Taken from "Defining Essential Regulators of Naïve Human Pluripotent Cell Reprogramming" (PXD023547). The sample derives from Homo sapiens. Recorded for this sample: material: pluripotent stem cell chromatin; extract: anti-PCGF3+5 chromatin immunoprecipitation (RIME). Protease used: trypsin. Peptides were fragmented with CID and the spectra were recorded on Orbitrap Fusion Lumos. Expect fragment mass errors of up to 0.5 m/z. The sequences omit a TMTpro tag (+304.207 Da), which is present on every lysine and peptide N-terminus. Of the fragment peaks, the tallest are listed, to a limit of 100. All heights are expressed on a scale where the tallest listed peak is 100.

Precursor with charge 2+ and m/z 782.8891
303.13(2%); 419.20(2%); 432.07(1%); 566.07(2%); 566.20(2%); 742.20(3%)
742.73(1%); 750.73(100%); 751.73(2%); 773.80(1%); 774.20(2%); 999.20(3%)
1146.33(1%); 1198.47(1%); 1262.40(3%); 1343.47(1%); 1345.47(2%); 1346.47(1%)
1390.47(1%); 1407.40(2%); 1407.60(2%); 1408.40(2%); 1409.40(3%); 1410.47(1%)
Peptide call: NM(+15.99)PNLNEEQR (confidence 80%) or anything else (confidence 20%)
Precursor neutral mass: 1563.764 Da
Assignments: 1262.40: b8+ | 999.20: y8+ | 566.07: b2+ | 432.07: y3+ | 1390.47: b9+